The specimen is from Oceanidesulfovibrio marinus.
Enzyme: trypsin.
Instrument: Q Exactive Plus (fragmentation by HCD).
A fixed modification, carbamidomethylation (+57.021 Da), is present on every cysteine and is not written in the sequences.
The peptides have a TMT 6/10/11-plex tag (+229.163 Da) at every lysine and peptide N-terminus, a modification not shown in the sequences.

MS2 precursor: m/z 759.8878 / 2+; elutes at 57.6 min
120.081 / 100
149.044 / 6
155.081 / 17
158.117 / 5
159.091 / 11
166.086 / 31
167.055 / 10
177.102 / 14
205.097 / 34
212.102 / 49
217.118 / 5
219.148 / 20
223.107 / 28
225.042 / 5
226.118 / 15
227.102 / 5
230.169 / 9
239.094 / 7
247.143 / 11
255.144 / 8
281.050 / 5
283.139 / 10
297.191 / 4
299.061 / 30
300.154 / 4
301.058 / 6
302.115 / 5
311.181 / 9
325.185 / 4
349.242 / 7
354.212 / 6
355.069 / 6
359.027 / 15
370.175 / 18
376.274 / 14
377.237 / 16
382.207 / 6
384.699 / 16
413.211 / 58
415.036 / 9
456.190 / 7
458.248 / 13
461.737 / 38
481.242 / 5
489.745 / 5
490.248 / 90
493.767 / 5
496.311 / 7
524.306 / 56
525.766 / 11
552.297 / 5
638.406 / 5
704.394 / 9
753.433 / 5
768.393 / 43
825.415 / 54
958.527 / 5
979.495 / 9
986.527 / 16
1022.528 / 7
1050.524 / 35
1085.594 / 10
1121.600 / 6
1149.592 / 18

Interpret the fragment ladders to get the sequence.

The precursor sits at m/z 759.8878 with charge 2+, so the neutral mass is 1517.761 Da.

Beginning at water plus a proton (19.018), read the y ions from the C-terminus:
y1 166.086: +147.068 = F
y2 223.107: +57.021 = G
y3 370.175: +147.068 = F
Remainder from the last y ion to MH+: 1148.59 = an unassigned stretch

b fragments, read from the N-terminus, starting with one proton (1.007):
b1 377.237: +376.230 = F with the terminal +229.16
b2 524.306: +147.069 = F
b4 768.393: +244.087 = tentatively D + E, or M(+15.99) + P, order unknown
b5 825.415: +57.022 = G
b7 979.495: +154.080 = tentatively G + P, order unknown
b8 1050.524: +71.029 = A
b9 1149.592: +99.068 = V
How far from the last b ion to MH+ minus water? 351.17 = an unassigned stretch

Together the steps give FF<gap 244.087>G<gap 154.080>AVFGF, with each open stretch written as its mass.

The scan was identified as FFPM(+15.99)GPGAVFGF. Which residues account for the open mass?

- PM(+15.99): calculated 244.088, observed 244.087
- PG: calculated 154.074, observed 154.080
The whole peptide comes to 1517.758 Da, against 1517.761 measured.

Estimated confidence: confident
Matched peaks:
  120.081 immonium F
  524.306 b2
  825.415 b5
  212.102 GPG internal
  768.393 b4
  1050.524 b8
  205.097 y2-H2O
  166.086 y1
  223.107 y2
  1149.592 b9
  370.175 y3
  986.527 b8-CH4SO
  377.237 b1
  226.118 PGA internal
  283.139 GPGA internal
  1085.594 b9-CH4SO
  979.495 b7
  230.169 intact tag
  704.394 b4-CH4SO
  456.190 PM(+15.99)GPG internal
  496.311 a2
  1022.528 a8
  349.242 a1
  1121.600 a9
  302.115 PM(+15.99)G internal
  325.185 PGAV internal